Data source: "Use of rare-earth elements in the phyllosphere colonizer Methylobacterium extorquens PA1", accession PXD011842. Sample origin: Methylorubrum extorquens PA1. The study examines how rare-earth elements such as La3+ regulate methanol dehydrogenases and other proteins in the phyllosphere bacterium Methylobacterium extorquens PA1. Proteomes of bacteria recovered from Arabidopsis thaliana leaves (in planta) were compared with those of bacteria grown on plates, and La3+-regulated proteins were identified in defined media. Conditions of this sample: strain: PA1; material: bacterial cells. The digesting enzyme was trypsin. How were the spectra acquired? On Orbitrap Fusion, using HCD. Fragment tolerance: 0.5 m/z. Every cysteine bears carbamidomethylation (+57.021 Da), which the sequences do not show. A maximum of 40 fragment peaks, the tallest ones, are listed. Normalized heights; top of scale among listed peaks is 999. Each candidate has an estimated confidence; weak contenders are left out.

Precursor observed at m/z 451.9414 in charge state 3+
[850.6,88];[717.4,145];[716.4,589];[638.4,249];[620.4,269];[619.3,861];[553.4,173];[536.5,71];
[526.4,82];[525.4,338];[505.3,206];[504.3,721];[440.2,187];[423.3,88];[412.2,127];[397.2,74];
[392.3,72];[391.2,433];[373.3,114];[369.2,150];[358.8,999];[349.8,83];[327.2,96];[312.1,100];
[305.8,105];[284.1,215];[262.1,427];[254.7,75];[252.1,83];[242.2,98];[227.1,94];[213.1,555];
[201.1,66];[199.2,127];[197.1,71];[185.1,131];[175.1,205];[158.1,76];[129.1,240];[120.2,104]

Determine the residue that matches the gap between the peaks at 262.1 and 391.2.
The spacing of 129.1 matches glutamate (E), whose residue mass is 129.0.

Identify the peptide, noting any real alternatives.
LKLLGLPDIESR
Est. probability: 98%

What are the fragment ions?
158.1 y1-NH3, 175.1 y1, 242.2 b2, 262.1 y2, 327.2 a3, 349.8 y6-H2O 2+, 358.8 y6 2+, 391.2 y3, 392.3 y3 13C, 504.3 y4, 505.3 y4 13C, 525.4 b5, 526.4 b5 13C, 619.3 y5, 620.4 y5 13C, 638.4 b6, 716.4 y6, 717.4 y6 13C, 850.6 b8

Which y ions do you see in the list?
y1, y2, y3, y4, y5 and y6.

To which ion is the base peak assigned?
The peak at m/z 358.8 is y6 2+: the last 6 residues (PDIESR), charge 2+.

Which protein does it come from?
Phytoene desaturase (crtI, A0AAX3WDA2), residues 417 to 428; the same sequence is also encoded elsewhere (other genes: 2).